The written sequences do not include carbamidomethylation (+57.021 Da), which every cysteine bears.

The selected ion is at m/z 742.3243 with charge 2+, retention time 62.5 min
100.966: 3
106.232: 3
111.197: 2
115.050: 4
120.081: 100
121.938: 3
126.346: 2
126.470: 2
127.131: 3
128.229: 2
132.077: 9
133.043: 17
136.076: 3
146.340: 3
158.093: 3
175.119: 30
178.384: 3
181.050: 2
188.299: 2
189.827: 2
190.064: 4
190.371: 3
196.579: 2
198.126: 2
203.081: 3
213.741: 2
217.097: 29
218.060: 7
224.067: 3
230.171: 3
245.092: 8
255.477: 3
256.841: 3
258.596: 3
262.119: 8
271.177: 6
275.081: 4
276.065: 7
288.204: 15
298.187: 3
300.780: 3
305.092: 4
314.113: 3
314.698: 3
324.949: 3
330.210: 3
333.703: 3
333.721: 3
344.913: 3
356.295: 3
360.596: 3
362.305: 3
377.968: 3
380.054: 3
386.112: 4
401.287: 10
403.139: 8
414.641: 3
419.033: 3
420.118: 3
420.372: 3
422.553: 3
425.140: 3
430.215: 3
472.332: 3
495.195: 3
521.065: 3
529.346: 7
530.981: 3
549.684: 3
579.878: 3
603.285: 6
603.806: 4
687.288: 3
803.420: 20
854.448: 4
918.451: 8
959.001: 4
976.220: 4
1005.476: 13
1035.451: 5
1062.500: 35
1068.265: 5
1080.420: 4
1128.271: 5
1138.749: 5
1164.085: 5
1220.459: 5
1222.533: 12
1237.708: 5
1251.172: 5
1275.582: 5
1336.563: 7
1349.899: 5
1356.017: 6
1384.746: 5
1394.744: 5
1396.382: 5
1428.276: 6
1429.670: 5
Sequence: FNCGSDCNQIIR [0.99]
Monoisotopic mass: 1482.6344 Da | Precursor error: -0.2 ppm | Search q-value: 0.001 | Neutral mass: 1482.634 Da
Ions assigned: immonium F 120.08; immonium C(cam) 133.04; y_1-NH3 158.09; y_1 175.12; internal CG-CO 190.06; internal CG 218.06; b_2-NH3 245.09; b_2 262.12; y_2-NH3 271.18; internal NC 275.08; internal DC 276.07; y_2 288.20; internal CGS 305.09; y_3 401.29; internal CNQ 403.14; internal CGSD 420.12; y_4 529.35; y_6 803.42; y_7 918.45; y_8 1005.48; y_9 1062.50; y_10 1222.53; y_11 1336.56

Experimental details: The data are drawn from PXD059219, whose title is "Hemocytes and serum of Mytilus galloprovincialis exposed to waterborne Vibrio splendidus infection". Sample species: Mytilus galloprovincialis. Recorded for this sample: run type: fraction series; material: hemocytes; tmt mix: 5 control and 5 Vibrio splendidus infected pools; fraction: high pH fraction 2. Proteins were digested with trypsin. Spectrometer: LTQ Orbitrap Elite.